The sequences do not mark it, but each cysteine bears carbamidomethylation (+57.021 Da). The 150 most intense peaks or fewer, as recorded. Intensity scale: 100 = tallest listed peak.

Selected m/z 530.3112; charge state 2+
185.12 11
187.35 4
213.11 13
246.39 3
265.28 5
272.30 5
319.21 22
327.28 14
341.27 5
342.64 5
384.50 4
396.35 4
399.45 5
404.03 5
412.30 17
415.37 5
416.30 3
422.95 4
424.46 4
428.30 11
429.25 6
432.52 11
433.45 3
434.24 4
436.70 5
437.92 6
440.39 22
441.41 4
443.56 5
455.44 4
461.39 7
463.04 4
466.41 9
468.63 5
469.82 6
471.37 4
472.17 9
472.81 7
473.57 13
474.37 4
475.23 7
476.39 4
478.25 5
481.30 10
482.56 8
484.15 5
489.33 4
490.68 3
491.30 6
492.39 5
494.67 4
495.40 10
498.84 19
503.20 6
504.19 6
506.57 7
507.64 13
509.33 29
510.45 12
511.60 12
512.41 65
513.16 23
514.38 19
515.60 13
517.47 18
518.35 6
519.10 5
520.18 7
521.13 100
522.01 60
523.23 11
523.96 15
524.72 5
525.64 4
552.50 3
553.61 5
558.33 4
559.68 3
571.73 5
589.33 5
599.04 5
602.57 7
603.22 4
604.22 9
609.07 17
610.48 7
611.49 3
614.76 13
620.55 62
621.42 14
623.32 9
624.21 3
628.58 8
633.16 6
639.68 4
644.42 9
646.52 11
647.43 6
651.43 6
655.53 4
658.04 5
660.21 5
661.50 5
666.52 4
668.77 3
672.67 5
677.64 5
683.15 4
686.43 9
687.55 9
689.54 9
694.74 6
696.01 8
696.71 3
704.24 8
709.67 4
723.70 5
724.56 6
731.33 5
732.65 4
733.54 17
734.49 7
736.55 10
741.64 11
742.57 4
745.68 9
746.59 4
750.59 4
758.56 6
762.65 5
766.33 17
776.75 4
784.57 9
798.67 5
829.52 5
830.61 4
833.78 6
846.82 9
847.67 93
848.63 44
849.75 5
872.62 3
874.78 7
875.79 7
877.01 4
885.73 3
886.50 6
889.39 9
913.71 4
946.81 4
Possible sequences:
* IVNLSTLGSR (firm)
Precursor mass error: -0.5 ppm | Share of listed intensity explained: 34% | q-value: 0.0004 | Precursor neutral mass: 1058.608 Da | Stretches of unproven order: I1-V2, S5-L7, G8-R10
Ion assignments:
| m/z | ion |
|---|---|
| 213.11 | b2 |
| 319.21 | y3 |
| 327.28 | b3 |
| 412.30 | a4 |
| 440.39 | b4 |
| 441.41 | b4+i |
| 509.33 | b5-H2O |
| 510.45 | b5-H2O+i |
| 521.13 | parent-H2O²⁺ |
| 610.48 | b6-H2O |
| 620.55 | y6 |
| 621.42 | y6+i |
| 724.56 | b7-NH3 |
| 733.54 | y7 |
| 734.49 | y7+i |
| 741.64 | b7 |
| 742.57 | b7+i |
| 829.52 | y8-H2O |
| 847.67 | y8 |
| 848.63 | y8+i |

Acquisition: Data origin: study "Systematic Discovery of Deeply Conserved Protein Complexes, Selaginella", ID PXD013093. The material is from Selaginella moellendorffii. Conditions of this sample: run type: fraction series; material: green tissue; extract: native protein extract, size exclusion chromatography; fraction: SEC fraction 30. Digestion: trypsin. Data were collected on Orbitrap Fusion Lumos. Fragments were measured at unit resolution, so match them within 0.5 m/z.